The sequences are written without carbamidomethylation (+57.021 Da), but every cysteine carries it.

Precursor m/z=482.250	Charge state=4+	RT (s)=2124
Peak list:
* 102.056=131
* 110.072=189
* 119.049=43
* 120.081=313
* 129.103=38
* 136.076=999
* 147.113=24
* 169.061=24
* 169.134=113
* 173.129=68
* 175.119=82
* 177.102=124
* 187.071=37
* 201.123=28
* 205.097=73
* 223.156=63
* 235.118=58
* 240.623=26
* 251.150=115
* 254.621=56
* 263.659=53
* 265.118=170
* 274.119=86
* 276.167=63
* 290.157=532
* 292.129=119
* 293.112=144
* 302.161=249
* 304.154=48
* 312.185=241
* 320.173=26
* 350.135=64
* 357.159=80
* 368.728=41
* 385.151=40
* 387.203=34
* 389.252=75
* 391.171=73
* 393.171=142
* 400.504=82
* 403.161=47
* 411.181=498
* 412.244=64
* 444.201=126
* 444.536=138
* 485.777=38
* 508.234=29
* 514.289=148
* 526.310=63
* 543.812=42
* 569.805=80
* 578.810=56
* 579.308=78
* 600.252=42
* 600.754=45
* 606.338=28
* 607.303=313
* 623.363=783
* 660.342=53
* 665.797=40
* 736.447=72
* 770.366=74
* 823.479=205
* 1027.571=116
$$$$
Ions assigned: 136.076 (imm(Y)), 623.363 (y5), 411.181 (b3), 120.081 (imm(F)), 607.303 (b5), 312.185 (y5++), 823.479 (y7), 110.072 (imm(H)), 265.118 (YE-CO internal), 514.289 (y9++), 293.112 (YE internal), 393.171 (b3-H2O), 102.056 (imm(E)), 177.102 (GF-CO internal), 292.129 (GFS internal), 1027.571 (y9), 251.150 (b2), 274.119 (GFS-H2O internal), 175.119 (y1), 357.159 (CPV internal), 569.805 (y10-H2O++), 579.308 (a5), 389.252 (y3), 770.366 (b6), 205.097 (GF internal), 736.447 (y6), 173.129 (SL-CO internal), 350.135 (YEG internal), 412.244 (y7++), 276.167 (y2), 526.310 (y4), 223.156 (a2), 235.118 (PH internal), 254.621 (b4++), 578.810 (y10++), 263.659 (y4++), 660.342 (y11++), 304.154 (b5++), 368.728 (y6++), 485.777 (y8++), 187.071 (EG internal), 508.234 (b4), 201.123 (SL internal), 606.338 (y5-NH3), 169.061 (EG-H2O internal)
Peptide: HICPVYEGFSLPHLTR
Chance of being right: 0.99
Matched intensity: 78%
Source protein: Actin-related protein 2 (ACTR2, P61160)
Residues: 165-180
Taxon: Homo sapiens

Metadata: Sample species: Homo sapiens. Experimental condition: strain: HUVEC; material: endothelial cell lysate immunoprecipitate; treatment: VEGF; time: 60 min; method: nanoLC-MS/MS Q Exactive, label-free DDA. Peptides were fragmented with HCD.